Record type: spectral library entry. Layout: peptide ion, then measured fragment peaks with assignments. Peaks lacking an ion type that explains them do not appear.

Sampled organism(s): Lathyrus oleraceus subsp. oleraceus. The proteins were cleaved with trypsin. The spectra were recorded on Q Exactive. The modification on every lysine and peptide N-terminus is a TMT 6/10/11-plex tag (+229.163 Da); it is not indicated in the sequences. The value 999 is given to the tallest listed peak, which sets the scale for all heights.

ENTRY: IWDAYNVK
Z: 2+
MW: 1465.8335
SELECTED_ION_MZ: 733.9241
# m/z (Th) | abundance | label
136.076 | 23 | Imm-Y
230.170 | 999 | intact tag
315.259 | 163 | a1
343.254 | 208 | b1
349.150 | 20 | internal AYN
373.151 | 28 | internal WDA
376.276 | 280 | y1
475.345 | 61 | y2
529.332 | 28 | b2
589.387 | 69 | y3
644.360 | 241 | b3
715.397 | 97 | b4
752.452 | 47 | y4
823.488 | 53 | y5
850.463 | 49 | a5
878.456 | 38 | b5
938.516 | 49 | y6
964.513 | 32 | a6
992.508 | 107 | b6
1124.597 | 81 | y7
//
Match confidence: secure

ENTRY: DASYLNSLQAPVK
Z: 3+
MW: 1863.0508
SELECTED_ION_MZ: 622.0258
# m/z (Th) | abundance | label
136.076 | 114 | Imm-Y
169.097 | 22 | internal AP
169.134 | 99 | internal PV-28
172.108 | 40 | internal QA-28
173.128 | 58 | internal SL-28
174.087 | 22 | internal NS-28
184.072 | 77 | internal NS-18
197.128 | 23 | internal PV
200.103 | 26 | internal QA
201.123 | 30 | internal SL
202.082 | 42 | internal NS
228.134 | 40 | internal LN
230.170 | 258 | intact tag
242.150 | 42 | internal LQ
297.156 | 60 | internal QAP
345.197 | 116 | b1
376.275 | 602 | y1
388.239 | 40 | a2
416.234 | 123 | b2
475.272 | 65 | a3
475.344 | 268 | y2
485.256 | 102 | b3-18
503.266 | 478 | b3
572.397 | 999 | y3
638.334 | 273 | a4
643.434 | 247 | y4
648.318 | 170 | b4-18
666.329 | 926 | b4
751.418 | 102 | a5
754.466 | 95 | y5-17
771.493 | 62 | y5
779.414 | 532 | b5
865.460 | 37 | a6
893.457 | 280 | b6
952.491 | 66 | a7
962.479 | 366 | b7-18
980.488 | 249 | b7
1075.561 | 19 | b8-18
1093.582 | 29 | b8
//
Match confidence: secure

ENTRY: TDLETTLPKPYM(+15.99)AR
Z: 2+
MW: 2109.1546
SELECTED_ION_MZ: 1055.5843
# m/z (Th) | abundance | label
175.119 | 151 | y1
230.170 | 849 | intact tag
246.156 | 124 | y2
331.218 | 129 | b1
446.245 | 999 | b2
559.329 | 160 | b3
589.312 | 171 | y5-64
688.375 | 218 | b4
789.418 | 194 | b5
890.464 | 215 | b6
1043.619 | 580 | y7-64
1358.799 | 230 | y10-64
//
Match confidence: secure

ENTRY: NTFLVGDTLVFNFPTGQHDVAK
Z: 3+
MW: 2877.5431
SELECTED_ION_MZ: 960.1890
# m/z (Th) | abundance | label
110.072 | 240 | Imm-H
120.081 | 525 | Imm-F
230.170 | 928 | intact tag
253.093 | 96 | internal HD
262.118 | 142 | internal FN
344.213 | 145 | b1
376.275 | 635 | y1
399.737 | 77 | y5^2
438.173 | 66 | internal GQHD
445.262 | 200 | b2
447.313 | 376 | y2
546.381 | 431 | y3
564.334 | 90 | a3
592.328 | 563 | b3
636.275 | 134 | internal PTGQHD
661.409 | 320 | y4
677.417 | 116 | a4
688.385 | 68 | b4-17
705.412 | 999 | b4
798.467 | 168 | y5
804.481 | 870 | b5
861.504 | 147 | b6
976.529 | 407 | b7
983.549 | 113 | y7
1059.570 | 363 | b8-18
1077.576 | 439 | b8
1172.659 | 62 | b9-18
1181.648 | 410 | y9
1190.669 | 134 | b9
1289.733 | 88 | b10
//
Match confidence: secure